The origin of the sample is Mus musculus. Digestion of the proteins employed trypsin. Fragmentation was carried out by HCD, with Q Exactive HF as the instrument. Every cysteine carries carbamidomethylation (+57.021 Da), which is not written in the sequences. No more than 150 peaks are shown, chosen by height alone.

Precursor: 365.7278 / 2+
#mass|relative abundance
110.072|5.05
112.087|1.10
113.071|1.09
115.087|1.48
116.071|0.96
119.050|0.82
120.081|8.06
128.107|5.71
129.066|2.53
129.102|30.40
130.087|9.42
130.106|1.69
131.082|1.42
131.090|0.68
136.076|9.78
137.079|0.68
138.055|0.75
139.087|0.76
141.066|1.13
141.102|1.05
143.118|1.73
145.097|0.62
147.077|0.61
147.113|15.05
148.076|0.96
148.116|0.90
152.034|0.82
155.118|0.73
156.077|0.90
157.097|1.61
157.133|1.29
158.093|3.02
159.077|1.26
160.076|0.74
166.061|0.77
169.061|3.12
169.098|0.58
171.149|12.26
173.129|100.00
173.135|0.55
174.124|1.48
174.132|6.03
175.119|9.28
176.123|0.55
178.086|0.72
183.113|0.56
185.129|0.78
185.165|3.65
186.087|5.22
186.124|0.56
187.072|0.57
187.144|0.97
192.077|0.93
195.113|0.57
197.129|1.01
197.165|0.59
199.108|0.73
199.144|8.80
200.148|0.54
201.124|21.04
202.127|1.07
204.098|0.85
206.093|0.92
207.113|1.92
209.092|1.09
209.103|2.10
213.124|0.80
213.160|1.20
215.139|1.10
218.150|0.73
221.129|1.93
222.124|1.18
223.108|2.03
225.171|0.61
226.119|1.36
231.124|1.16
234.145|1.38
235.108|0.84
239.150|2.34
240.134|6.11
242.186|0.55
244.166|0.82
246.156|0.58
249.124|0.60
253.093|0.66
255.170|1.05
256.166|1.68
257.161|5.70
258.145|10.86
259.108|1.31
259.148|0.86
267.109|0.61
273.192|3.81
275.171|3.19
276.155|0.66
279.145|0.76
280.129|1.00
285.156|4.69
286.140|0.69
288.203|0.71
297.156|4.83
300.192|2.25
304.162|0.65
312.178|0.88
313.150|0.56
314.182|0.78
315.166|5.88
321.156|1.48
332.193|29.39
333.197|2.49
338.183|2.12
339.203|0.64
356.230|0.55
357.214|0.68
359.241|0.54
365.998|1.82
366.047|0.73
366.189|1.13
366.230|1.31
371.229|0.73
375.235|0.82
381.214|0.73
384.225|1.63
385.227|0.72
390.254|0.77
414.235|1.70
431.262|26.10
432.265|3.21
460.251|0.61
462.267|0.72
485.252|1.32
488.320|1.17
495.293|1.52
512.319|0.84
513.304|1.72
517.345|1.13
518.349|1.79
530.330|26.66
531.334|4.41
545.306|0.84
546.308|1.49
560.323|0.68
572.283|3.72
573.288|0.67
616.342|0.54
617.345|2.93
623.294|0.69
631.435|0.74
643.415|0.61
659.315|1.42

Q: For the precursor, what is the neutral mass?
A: The value is 729.441 Da, the product of (m/z − 1.00728) and 2.

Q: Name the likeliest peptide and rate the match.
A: SLVVGQK
Confidence in the match: 99%
Other candidates: none found

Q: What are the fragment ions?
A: 147.113: y1, 275.171: y2, 332.193: y3, 431.262: y4, 530.330: y5, 643.415: y6, 201.124: b2, 300.192: b3, 129.102: y1-H2O, 130.087: y1-NH3, 257.161: y2-H2O, 258.145: y2-NH3, 314.182: y3-H2O, 315.166: y3-NH3, 414.235: y4-NH3, 513.304: y5-NH3, 183.113: b2-H2O, 173.129: a2, 357.214: precursor-NH3++, 157.097: internal-VG, 158.093: internal-GQ-CO, 171.149: internal-VV-CO, 185.165: internal-LV-CO, 186.087: internal-GQ, 199.144: internal-VV, 213.160: internal-LV, 256.166: internal-VVG, 285.156: internal-VGQ, 384.225: internal-VVGQ, 130.106: y1-H2O iso1, 131.090: y1-NH3 iso1, 148.116: y1 iso1, 174.132: a2 iso1, 200.148: internal-VV iso1, 202.127: b2 iso1, 259.148: y2-NH3 iso1, 333.197: y3 iso1, 385.227: internal-VVGQ iso1, 432.265: y4 iso1, 531.334: y5 iso1